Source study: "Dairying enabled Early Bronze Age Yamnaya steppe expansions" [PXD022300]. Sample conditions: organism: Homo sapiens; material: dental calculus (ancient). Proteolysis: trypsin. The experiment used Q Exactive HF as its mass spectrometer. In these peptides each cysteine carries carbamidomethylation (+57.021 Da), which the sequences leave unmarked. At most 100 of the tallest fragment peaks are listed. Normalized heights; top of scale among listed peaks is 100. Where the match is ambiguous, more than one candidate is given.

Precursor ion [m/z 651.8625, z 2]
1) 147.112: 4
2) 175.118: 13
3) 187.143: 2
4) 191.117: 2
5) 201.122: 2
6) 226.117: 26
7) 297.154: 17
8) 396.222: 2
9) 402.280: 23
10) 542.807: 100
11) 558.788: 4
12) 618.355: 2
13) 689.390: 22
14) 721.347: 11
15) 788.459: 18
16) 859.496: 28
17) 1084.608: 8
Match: FAPQAVATDVRK 99%
Mods: none; Precursor error: +1.0 ppm; Share of listed intensity explained: 88%; Cleavages seen: 7 of 11
Ions assigned: y1 at 147.112, a2 at 191.117, int. PQ at 226.117, int. APQ at 297.154, int. PQAV at 396.222, y3 at 402.280, y10(2+) at 542.807, y5 at 618.355, y6 at 689.390, y7 at 788.459, y8 at 859.496, y10 at 1084.608